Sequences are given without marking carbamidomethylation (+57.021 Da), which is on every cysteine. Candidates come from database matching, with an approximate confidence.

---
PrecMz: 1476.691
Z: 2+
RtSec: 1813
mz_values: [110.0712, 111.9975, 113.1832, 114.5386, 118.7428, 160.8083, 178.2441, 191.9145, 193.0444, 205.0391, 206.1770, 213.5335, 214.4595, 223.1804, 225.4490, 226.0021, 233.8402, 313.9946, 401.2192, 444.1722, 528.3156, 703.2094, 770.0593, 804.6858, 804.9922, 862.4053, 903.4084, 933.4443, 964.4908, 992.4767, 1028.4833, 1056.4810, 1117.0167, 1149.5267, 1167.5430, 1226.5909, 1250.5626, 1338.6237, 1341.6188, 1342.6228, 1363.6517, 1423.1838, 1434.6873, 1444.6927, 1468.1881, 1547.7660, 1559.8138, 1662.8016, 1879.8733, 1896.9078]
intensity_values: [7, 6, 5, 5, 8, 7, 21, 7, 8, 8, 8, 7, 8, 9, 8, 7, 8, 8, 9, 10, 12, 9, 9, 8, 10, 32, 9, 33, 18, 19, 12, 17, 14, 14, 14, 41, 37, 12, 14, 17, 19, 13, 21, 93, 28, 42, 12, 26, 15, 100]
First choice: ITNAGVM[+15.9949]ESHPHDIAITSEAPNYSRPE, 90%
Intensity explained: 69%
Source protein: Inosine-5'-monophosphate dehydrogenase (guaB, A0A0S3ULB8)
Organism: Prevotella intermedia
Precursor neutral mass: 2951.367 Da
Assignments: 401.2192 -> y3; 862.4053 -> y7; 933.4443 -> y8; 1149.5267 -> y10; 1250.5626 -> y11; 1363.6517 -> y12; 1434.6873 -> y13; 1547.7660 -> y14; 1662.8016 -> y15; 1896.9078 -> y17; 1056.4810 -> b10; 1879.8733 -> y17-NH3; 1117.0167 -> y20-NH3++; 992.4767 -> b10-CH4SO; 1226.5909 -> b12-CH4SO; 1341.6188 -> b13-CH4SO; 1028.4833 -> a10; 1444.6927 -> p-CH4SO++; 1468.1881 -> p-NH3++; 110.0712 -> immonium H; 1342.6228 -> b13-CH4SO iso1

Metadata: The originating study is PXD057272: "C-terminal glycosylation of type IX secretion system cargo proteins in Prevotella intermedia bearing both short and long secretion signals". The sample is from Prevotella intermedia ATCC 25611 = DSM 20706. Experimental condition: strain: ATCC 25611; medium: brain-heart infusion and tryptic soy broth with hemin, vitamin K and cysteine; time: 24 h growth. The proteins had been digested by trypsin. For these measurements the instrument was Orbitrap Fusion Lumos.